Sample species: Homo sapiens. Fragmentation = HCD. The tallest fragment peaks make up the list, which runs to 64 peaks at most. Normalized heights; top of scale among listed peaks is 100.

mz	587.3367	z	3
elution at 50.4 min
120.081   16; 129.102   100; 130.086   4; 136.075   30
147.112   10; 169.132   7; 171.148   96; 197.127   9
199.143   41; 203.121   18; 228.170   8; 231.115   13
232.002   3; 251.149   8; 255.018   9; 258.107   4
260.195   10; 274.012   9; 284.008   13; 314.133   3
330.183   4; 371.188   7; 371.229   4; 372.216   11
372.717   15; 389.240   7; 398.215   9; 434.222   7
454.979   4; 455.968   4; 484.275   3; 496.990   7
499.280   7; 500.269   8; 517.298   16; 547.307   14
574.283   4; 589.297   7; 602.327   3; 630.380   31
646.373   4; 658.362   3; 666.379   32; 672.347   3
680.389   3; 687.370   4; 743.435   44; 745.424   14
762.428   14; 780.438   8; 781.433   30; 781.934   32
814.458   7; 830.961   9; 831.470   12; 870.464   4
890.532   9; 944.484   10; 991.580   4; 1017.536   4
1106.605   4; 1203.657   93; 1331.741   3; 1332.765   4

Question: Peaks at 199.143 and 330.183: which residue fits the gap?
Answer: The two peaks differ by 131.040; this matches methionine (M), residue mass 131.040.

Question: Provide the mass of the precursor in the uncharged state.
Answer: Applying (m/z − 1.00728) × 3 yields 1758.988 Da.

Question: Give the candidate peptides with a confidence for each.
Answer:
  VVMVKPDTFLIQEIK: very high, 99%

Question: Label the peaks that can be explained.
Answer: imm F (120.081) | y1-H2O (129.102) | y1-NH3 (130.086) | y1 (147.112) | a2 (171.148) | b2 (199.143) | VM-CO internal (203.121) | VK internal (228.170) | VM internal (231.115) | QE internal (258.107) | y2 (260.195) | PDT internal (314.133) | b3 (330.183) | IQE internal (371.188) | y3-H2O (371.229) | y3 (389.240) | LIQE internal (484.275) | y4-H2O (499.280) | y4-NH3 (500.269) | y4 (517.298) | PDTFL internal (574.283) | y10++ (602.327) | y5 (630.380) | y11++ (666.379) | PDTFLI internal (687.370) | y13++ (781.433) | y13++ iso1 (781.934) | y14++ (830.961) | y14++ iso1 (831.470) | b8 (870.464) | y7 (890.532) | y8 (991.580) | b9 (1017.536) | y9 (1106.605) | y10 (1203.657) | y11 (1331.741)

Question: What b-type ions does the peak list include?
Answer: b2, b3, b8 and b9.

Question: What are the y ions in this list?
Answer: y1, y2, y3, y4, y5, y7, y8, y9, y10, y11, y13 and y14.